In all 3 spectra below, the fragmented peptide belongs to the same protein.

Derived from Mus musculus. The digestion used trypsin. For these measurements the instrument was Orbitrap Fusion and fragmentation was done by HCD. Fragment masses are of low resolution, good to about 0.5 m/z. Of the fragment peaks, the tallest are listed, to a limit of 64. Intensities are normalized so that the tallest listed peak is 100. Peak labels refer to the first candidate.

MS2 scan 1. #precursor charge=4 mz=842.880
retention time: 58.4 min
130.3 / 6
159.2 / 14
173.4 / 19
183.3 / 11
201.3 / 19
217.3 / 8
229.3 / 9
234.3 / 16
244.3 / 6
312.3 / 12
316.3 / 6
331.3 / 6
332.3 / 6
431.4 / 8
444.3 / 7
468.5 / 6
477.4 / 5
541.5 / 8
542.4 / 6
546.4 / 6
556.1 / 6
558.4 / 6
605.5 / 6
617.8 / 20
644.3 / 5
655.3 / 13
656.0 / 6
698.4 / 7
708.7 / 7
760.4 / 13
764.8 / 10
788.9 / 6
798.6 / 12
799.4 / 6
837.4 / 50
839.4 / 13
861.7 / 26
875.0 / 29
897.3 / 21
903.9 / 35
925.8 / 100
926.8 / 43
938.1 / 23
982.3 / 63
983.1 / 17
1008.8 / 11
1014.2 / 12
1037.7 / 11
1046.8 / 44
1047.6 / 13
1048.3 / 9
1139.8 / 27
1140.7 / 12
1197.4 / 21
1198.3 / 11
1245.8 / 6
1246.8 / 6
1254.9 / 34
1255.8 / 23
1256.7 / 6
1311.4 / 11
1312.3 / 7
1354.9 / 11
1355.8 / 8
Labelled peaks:
y2	234.3
y4	477.4
y5	605.5
y8++	468.5
y14++	764.8
y15+++	556.1
y16++	861.7
y17++	897.3
y18++	925.8
y18+++	617.8
y19++	982.3
y19+++	655.3
y20++	1046.8
y20+++	698.4
y21++	1139.8
y22++	1197.4
y22+++	798.6
y23++	1254.9
y24++	1311.4
y25++	1354.9
y25+++	903.9
y26+++	938.1
y28+++	1014.2
b2	201.3
b4	444.3
b5	558.4
y1-NH3	130.3
y2-NH3	217.3
y20-H2O++	1037.7
y23-H2O++	1245.8
b2-H2O	183.3
b3-H2O	312.3
b6-NH3	644.3
a2	173.4
y21+++ or b13++	760.4
W immonium	159.2
Peptide: LSENNCSLDDWEIGAGHLSSSAFNSEKNESK (confidence 0.99)

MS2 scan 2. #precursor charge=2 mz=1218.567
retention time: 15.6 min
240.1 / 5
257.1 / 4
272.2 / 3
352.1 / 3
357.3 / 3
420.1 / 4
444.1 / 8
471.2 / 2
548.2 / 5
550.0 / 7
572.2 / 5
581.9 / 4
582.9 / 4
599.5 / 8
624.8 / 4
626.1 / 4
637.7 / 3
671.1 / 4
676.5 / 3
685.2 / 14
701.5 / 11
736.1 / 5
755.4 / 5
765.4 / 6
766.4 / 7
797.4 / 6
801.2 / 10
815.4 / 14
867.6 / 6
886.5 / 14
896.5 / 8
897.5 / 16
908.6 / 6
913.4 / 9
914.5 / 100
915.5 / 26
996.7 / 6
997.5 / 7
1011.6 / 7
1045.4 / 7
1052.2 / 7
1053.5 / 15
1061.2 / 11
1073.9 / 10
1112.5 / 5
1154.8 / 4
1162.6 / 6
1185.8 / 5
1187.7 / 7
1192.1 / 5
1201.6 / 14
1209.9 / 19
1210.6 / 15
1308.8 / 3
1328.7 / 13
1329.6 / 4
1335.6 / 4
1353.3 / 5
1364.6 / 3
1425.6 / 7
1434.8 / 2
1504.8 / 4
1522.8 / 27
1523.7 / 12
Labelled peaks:
y4	420.1
y5	548.2
y6	685.2
y10	1045.4
y13	1328.7
y14	1425.6
y15	1522.8
y20++	1061.2
b3	444.1
b4	572.2
b5	701.5
b6	815.4
b7	914.5
b8	1011.6
b19++	1073.9
y7-H2O	766.4
y15-H2O	1504.8
b6-H2O	797.4
b7-H2O	896.5
b7-NH3	897.5
a7	886.5
prec-H2O++	1209.9
b7 13C	915.5
y13 13C	1329.6
y15 13C	1523.7
Peptide: WEQKENVPPGPEACSVHQEGSK (confidence 0.99)

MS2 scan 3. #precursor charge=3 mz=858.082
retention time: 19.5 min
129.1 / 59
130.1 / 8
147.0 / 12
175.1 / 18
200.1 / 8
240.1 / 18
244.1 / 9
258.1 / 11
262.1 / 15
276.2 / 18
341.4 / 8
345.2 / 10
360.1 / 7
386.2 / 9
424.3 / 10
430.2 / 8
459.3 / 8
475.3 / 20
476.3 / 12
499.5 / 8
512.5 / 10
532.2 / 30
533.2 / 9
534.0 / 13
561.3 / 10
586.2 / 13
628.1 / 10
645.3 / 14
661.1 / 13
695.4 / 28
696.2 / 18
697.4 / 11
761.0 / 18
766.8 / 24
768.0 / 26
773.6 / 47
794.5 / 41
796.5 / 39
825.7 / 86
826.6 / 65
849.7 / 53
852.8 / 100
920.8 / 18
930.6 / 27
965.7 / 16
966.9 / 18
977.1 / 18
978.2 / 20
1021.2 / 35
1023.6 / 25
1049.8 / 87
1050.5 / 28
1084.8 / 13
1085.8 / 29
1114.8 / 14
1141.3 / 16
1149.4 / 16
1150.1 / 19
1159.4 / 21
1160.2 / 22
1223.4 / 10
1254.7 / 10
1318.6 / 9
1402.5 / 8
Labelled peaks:
y1	175.1
y4	532.2
y5	695.4
y6	794.5
y8	1023.6
y8++	512.5
y10	1254.7
y10++	628.1
y16++	965.7
y18++	1049.8
y20++	1149.4
b2	276.2
b4	475.3
b12	1318.6
b18++	1021.2
b17-H2O++	930.6
b3-H2O or b7++	386.2
y4 13C	533.2
Peptide: KFQAPAKESCVECQKTVYPMER (confidence 0.99)

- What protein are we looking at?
  LIM domain and actin-binding protein 1 (Lima1, Q9ERG0).

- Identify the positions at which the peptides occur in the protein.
  LSENNCSLDDWEIGAGHLSSSAFNSEKNESK (224-254), WEQKENVPPGPEACSVHQEGSK (301-322), KFQAPAKESCVECQKTVYPMER (379-400).

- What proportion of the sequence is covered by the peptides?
  Together they cover 75 out of 753 residues (10%).